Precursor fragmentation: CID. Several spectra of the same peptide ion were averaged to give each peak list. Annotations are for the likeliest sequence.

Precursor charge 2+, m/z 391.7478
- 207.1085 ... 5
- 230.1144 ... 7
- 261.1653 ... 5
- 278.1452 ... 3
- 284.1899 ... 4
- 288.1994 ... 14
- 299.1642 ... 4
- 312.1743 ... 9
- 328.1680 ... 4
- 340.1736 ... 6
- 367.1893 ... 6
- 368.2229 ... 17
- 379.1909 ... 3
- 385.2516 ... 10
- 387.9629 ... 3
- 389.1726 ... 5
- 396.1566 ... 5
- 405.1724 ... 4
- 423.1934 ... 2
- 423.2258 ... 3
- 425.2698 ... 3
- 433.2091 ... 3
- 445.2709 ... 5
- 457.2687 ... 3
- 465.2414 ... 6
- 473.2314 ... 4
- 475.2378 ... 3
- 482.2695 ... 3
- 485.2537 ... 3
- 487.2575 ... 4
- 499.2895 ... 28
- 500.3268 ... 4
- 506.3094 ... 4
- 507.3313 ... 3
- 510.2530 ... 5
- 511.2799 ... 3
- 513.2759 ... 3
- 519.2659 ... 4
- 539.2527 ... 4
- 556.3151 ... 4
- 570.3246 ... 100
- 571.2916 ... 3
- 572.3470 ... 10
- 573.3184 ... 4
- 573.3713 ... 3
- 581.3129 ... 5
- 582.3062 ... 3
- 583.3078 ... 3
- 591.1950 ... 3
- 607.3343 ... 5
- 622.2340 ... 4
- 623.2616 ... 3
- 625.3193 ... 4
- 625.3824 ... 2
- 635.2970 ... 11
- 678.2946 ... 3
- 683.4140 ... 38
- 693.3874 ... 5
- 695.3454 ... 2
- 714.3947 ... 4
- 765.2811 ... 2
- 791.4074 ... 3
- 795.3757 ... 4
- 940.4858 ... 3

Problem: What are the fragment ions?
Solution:
288.1994: y2+ +LR
385.2516: y3+ +P
499.2895: y4+ +N
570.3246: y5+ +A
683.4140: y6+ +L
284.1899: b3+ +VLA
368.2229: y3-NH3+
482.2695: y4-NH3+
299.1642: int(LAN)

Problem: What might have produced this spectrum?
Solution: VLANPLR (prob. 0.99)